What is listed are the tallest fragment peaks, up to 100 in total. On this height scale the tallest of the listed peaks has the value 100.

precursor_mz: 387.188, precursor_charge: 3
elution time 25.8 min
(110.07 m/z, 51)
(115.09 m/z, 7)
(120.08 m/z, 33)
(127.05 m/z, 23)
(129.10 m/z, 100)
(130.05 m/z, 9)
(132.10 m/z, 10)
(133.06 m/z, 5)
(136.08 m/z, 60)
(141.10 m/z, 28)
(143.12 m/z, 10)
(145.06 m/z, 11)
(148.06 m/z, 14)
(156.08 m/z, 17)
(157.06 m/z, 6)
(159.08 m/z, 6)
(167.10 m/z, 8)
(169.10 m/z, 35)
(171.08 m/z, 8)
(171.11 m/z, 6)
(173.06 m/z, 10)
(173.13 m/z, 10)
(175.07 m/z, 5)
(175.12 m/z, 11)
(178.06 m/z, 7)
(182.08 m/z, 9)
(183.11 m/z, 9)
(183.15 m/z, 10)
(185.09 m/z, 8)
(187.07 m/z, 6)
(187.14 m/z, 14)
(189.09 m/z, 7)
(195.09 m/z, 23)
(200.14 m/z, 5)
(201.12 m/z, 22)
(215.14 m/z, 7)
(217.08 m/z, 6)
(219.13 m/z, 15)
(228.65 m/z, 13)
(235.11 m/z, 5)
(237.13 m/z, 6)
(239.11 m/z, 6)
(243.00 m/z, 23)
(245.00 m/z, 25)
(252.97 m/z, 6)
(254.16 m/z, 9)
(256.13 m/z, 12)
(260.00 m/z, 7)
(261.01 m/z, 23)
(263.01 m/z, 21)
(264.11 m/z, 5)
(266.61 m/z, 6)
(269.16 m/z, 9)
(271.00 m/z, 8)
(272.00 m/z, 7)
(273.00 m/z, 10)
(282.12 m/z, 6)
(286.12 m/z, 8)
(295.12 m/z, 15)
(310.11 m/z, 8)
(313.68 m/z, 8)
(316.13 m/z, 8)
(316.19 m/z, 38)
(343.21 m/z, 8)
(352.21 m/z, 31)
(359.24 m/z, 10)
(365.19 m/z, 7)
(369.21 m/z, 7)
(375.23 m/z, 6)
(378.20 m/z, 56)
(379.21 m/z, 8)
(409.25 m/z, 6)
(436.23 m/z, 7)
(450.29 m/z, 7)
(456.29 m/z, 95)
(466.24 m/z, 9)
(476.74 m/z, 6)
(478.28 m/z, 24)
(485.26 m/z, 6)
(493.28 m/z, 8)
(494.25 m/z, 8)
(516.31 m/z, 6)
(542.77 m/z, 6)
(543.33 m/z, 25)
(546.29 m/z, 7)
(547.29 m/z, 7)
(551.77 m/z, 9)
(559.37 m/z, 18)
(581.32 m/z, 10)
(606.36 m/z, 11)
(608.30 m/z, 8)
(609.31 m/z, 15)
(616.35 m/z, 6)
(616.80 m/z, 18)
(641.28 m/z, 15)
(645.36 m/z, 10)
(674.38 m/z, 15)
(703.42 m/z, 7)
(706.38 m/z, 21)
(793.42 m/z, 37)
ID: GDGHSYSPRAI
Estimated confidence: 99%
Chemical formula: C49H74N16O17; Matched intensity: 26%; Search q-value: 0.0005; Protein: Proteasome subunit beta type-4 (PSMB4, P28070); Protein's organism: Homo sapiens; Order not fixed by the main ion series: G3-H4, R9-A10
Peak identities: Imm-H (110.07), y1 (132.10), Imm-Y (136.08), a2 (145.06), b2 (173.06), y4^2+ (228.65), GHS-H2O internal (264.11), GHS internal (282.12), DGH internal (310.11), y3 (359.24), y4 (456.29), y9^2+ (494.25), y10-H2O^2+ (542.77), y5 (543.33), y10^2+ (551.77), y6 (706.38), y7 (793.42)

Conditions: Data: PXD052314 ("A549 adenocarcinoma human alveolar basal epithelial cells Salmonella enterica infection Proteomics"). The study covers Escherichia coli and Homo sapiens. Experimental condition: strain: A549; material: cells. No digest: the peptides were measured without adding a protease. Precursors were fragmented using HCD; instrument: Orbitrap Exploris 480.